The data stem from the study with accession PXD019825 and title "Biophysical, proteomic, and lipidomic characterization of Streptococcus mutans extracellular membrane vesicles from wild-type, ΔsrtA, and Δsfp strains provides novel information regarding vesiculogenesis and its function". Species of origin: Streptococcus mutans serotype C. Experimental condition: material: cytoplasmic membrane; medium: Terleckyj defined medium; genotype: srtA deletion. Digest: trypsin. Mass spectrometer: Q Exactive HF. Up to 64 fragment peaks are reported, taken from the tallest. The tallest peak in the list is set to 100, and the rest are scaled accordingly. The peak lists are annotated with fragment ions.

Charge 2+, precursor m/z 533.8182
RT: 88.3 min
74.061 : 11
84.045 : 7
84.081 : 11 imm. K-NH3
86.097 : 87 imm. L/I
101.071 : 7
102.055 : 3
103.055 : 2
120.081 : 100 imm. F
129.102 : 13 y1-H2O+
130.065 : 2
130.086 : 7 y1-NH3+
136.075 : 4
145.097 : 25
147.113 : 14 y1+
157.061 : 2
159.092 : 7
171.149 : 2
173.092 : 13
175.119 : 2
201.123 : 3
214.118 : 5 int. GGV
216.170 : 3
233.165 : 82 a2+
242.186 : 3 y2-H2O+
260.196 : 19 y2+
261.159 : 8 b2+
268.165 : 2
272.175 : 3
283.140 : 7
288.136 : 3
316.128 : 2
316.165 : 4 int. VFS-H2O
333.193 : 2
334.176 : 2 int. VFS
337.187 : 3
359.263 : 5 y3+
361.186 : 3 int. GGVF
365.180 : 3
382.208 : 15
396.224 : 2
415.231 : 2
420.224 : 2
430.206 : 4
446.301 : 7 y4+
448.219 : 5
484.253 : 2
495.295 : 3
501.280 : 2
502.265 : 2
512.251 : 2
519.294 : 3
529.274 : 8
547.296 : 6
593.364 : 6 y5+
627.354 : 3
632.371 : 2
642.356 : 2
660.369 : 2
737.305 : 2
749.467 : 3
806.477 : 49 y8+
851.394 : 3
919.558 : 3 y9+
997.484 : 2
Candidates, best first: {"FIGGVFSVLK": "almost certain"}
Molecular formula: C53H83N11O12 | Theoretical neutral mass: 1065.6223 Da | Mass error: -0.4 ppm | Bonds covered: 7 of 9 | Protein match: Preprotein translocase subunit SecE (secE, A0AAX1K1Z9) | Protein's organism: Streptococcus mutans | Observed mass: 1065.622 Da